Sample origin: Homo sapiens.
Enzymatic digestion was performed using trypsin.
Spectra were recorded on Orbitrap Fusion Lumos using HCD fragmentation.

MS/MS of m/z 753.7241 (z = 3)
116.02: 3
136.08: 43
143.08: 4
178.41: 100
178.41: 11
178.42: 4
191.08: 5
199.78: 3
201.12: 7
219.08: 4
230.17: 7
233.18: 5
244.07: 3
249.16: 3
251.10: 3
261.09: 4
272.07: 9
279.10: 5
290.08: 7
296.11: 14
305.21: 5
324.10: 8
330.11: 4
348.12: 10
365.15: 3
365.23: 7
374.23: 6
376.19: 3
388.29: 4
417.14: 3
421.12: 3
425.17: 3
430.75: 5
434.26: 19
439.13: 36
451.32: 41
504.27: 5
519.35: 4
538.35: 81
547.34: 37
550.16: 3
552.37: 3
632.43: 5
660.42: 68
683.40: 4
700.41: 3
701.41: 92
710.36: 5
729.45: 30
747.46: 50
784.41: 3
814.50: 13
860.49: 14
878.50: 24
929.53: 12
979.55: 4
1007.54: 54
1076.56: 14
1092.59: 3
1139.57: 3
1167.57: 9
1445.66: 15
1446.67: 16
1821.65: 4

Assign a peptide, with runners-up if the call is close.
* (tmtpro)-ELISMEC(cam)YDIYSK(tmtpro): 99%

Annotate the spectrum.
{"immonium Y": 136.08, "internal SM-28": 191.08, "internal IS": 201.12, "internal SM": 219.08, "internal YS": 251.10, "internal ME": 261.09, "internal EC(cam)-18": 272.07, "internal YD": 279.10, "internal EC(cam)": 290.08, "internal C(cam)Y-28": 296.11, "tag ion": 305.21, "internal C(cam)Y": 324.10, "internal SME-18": 330.11, "internal SME": 348.12, "internal MEC(cam)": 421.12, "b1": 434.26, "internal C(cam)YD": 439.13, "y1": 451.32, "a2": 519.35, "y2": 538.35, "b2": 547.34, "a3": 632.43, "b3": 660.42, "y3-18": 683.40, "y3": 701.41, "b4-18": 729.45, "b4": 747.46, "y4": 814.50, "b5-18": 860.49, "b5": 878.50, "y5": 929.53, "a6": 979.55, "b6": 1007.54, "y6": 1092.59, "a7": 1139.57, "b7": 1167.57, "b9": 1445.66, "b9 13C": 1446.67}